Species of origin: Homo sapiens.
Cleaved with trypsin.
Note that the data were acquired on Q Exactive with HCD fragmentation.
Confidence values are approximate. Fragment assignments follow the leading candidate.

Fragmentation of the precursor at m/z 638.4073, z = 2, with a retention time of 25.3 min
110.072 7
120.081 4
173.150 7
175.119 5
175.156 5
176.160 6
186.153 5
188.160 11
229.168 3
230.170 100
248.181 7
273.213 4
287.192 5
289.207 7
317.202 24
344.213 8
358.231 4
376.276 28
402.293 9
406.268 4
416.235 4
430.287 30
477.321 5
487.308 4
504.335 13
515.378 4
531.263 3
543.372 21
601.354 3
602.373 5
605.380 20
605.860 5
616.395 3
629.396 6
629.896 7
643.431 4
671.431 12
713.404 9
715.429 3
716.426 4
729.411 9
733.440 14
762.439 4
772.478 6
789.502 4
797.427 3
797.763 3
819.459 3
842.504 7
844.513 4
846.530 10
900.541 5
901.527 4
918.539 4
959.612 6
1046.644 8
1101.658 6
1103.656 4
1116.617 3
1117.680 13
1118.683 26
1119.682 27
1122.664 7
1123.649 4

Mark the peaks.
- intact tag, 230.170
- a1, 289.207
- b1, 317.202
- y1, 376.276
- a2, 402.293
- b2, 430.287
- y2-NH3, 487.308
- y2, 504.335
- a3, 515.378
- b3, 543.372
- y3, 605.380
- parent-H2O++, 629.396
- parent-NH3++, 629.896
- a4, 643.431
- b4, 671.431
- y4-H2O, 715.429
- y4, 733.440
- b5, 772.478
- y5, 846.530
- b6, 900.541
- y6, 959.612

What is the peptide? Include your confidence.
(tmt)-SLIQTQK(tmt) - 99%